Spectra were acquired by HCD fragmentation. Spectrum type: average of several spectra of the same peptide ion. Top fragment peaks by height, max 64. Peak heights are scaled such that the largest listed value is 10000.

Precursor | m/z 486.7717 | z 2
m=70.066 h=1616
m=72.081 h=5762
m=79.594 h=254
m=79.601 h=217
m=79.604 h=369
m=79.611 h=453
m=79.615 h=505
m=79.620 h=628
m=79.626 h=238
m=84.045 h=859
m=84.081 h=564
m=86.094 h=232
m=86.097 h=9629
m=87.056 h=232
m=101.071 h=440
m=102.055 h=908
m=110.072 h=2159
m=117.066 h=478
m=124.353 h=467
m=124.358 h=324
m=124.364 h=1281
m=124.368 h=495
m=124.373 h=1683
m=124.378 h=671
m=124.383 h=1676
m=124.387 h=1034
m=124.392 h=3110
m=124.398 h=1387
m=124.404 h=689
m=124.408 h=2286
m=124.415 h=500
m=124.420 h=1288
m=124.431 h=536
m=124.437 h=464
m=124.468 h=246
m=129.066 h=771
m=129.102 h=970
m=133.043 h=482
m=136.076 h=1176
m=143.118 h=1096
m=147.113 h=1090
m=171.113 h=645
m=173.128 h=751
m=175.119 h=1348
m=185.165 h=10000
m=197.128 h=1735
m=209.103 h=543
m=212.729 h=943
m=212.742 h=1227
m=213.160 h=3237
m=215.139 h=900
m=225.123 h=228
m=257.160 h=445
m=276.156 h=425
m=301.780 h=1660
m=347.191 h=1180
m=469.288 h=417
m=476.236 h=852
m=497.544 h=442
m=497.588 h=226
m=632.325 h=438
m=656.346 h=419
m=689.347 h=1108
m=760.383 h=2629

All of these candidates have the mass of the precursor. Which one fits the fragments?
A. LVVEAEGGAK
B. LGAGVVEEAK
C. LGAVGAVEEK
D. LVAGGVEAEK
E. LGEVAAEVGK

D, sequence LVAGGVEAEK. b and y ions matched in the spectrum: 3 for A, 4 for B, 5 for C, 8 for D and 2 for E.

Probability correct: 0.99
Peak annotations: {"72.081": "imm V", "84.045": "imm E-H2O", "84.081": "imm K-NH3", "86.097": "imm L/I", "101.071": "AG-CO internal", "102.055": "imm E", "129.066": "AG internal", "129.102": "y1-H2O", "143.118": "VA-CO internal", "147.113": "y1", "171.113": "VA internal", "185.165": "a2", "213.160": "b2", "276.156": "y2", "347.191": "y3", "476.236": "y4", "632.325": "y6", "689.347": "y7", "760.383": "y8"}